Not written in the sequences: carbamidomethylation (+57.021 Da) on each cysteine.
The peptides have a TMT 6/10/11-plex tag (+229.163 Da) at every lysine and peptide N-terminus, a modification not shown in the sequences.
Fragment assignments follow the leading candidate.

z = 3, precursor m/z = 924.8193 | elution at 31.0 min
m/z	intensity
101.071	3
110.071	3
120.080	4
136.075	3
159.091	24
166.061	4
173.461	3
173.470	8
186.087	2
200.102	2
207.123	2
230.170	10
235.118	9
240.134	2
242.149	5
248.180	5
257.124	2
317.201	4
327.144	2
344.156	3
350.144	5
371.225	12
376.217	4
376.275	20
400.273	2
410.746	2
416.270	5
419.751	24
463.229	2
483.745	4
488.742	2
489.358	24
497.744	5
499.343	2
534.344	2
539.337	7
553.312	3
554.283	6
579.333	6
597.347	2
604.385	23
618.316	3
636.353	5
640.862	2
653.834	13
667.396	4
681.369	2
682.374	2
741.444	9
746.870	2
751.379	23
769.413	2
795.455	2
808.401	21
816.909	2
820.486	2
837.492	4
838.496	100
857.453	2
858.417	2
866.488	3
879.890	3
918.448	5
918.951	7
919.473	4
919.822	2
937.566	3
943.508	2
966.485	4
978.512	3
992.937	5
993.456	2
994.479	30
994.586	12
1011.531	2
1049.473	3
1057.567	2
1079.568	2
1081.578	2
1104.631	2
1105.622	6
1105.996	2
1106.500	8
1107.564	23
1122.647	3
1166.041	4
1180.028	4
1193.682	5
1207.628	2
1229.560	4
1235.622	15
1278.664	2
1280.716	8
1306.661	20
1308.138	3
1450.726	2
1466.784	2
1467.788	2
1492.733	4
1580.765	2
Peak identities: 376.275 y1 +K, 489.358 y2 +I, 604.385 y3 +D, 741.444 y4 +H, 371.225 y4++, 838.496 y5 +P, 419.751 y5++, 937.566 y6 +V, 994.586 y7 +G, 1122.647 y8 +Q, 1193.682 y9 +A, 597.347 y9++, 1280.716 y10 +S, 640.862 y10++, 1466.784 y11 +W, 769.413 y12++ +A, 1011.531 y16++, 317.201 b1 +S, 416.270 b2 +V, 579.333 b3 +Y, 636.353 b4 +G, 751.379 b5 +N[+0.9840], 808.401 b6 +G, 994.479 b7 +W, 1107.564 b8 +L, 1235.622 b9 +Q, 1306.661 b10 +A, 1492.733 b11 +W, 820.486 y5-H2O, 410.746 y5-H2O++, 1104.631 y8-H2O, 1105.622 y8-NH3, 553.312 y8-NH3++, 966.485 a7, 1079.568 a8, 1207.628 a9, 1278.664 a10, 186.087 internal QG, 200.102 internal QA, 207.123 internal PH-CO, 235.118 internal PH, 242.149 internal LQ, 257.124 internal AQG, 344.156 internal SAQG, 350.144 internal PHD, 463.229 internal PHDI, 101.071 Q immonium, 110.071 H immonium, 136.075 Y immonium, 159.091 W immonium, 230.170 whole tag, 1467.788 y11 M+1
Best match: SVYGN[+0.9840]GWLQAWSAQGVPHDIK, probability 0.99
Modifications: deamidation on N5 | Formula: C122[13C]8H192N30[15N]2O35 | Calculated monoisotopic mass: 2771.4437 Da | Precursor error: -2.7 ppm | Share of listed intensity explained: 75% | Bonds covered: 20 of 20 | From protein: Carboxylic ester hydrolase (CTHT_0019650, G0S349) | Organism: Chaetomium thermophilum | Precursor neutral mass: 2771.436 Da | Order not fixed by the main ion series: none

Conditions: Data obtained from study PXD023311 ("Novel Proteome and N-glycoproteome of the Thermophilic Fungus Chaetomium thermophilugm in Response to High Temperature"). The biological material was derived from Thermochaetoides thermophila. Digestion enzyme: trypsin. The instrument in this experiment was Q Exactive Plus; ions were fragmented by HCD.